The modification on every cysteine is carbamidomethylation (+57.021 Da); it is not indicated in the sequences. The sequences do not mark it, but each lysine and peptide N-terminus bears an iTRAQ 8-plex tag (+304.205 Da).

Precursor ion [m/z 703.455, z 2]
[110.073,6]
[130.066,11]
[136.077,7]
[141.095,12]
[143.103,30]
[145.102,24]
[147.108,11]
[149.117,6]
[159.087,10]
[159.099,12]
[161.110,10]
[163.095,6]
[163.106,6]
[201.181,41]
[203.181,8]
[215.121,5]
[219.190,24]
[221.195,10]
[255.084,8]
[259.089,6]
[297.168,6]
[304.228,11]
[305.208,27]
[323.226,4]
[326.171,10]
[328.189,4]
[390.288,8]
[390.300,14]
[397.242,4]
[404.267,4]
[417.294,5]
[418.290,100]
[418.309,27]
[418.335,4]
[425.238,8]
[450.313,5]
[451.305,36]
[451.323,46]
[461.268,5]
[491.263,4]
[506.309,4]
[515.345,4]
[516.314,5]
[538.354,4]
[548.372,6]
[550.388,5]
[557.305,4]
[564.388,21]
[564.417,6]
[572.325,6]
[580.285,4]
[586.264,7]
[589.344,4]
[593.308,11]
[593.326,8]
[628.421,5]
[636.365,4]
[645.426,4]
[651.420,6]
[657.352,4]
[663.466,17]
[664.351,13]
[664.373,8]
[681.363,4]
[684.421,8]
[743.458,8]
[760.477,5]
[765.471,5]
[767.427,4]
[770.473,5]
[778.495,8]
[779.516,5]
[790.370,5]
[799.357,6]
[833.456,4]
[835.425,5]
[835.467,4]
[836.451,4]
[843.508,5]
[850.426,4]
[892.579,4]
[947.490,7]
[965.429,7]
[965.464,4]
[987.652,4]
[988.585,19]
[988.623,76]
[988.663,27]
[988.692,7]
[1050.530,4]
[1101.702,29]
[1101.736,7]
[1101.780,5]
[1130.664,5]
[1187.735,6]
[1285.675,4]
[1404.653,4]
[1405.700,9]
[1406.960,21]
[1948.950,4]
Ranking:
1) LPIDVIK	45%
2) LPIDVLK	45%
Observed mass: 1404.895 Da
Annotation under the best match: 305.208 (tag ion); 326.171 (internal PID); 390.300 (a1+); 418.290 (b1+); 425.238 (internal PIDV); 451.323 (y1+); 515.345 (b2+); 564.388 (y2+); 628.421 (b3+); 663.466 (y3+); 743.458 (b4+); 760.477 (y4-H2O+); 778.495 (y4+); 988.623 (y6+)

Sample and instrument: This sample is of Arachis hypogaea origin. Recorded for this sample: run type: fraction series; material: shell; extract: high-pH reversed-phase peptide fraction; itraq channels: mixed treatment conditions. The digest was prepared with trypsin. The instrument in this experiment was TripleTOF 5600.